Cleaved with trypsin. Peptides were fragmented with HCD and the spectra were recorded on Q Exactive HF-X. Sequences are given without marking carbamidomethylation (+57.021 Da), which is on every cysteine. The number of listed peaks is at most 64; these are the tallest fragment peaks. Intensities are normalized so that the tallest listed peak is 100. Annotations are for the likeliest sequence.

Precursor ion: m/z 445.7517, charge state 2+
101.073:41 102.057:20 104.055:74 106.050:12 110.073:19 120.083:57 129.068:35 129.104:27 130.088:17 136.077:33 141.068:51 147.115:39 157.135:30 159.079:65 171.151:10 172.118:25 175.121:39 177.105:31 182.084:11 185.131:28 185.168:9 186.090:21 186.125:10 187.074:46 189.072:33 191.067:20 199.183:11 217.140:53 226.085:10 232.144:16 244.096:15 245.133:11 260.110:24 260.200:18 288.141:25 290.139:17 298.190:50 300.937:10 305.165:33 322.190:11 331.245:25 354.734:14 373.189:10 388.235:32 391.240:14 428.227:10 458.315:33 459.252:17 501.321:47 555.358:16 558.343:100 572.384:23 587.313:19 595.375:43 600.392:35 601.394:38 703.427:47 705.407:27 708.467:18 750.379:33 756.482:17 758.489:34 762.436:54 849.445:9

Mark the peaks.
558.343 → y5
120.083 → immonium F
762.436 → y7
101.073 → a2
175.121 → y1
129.068 → b2
705.407 → y6
186.090 → b3
232.144 → y2

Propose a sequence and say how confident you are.
GAGFINVGR
Probability: 85%
Alternative assignments: n/a
Probably mixed in: MGVVLAAAR (2+, m/z 444.27): b2 189.072, b3 288.141, y4 388.235, y5 501.321, y6 600.392, y8 756.482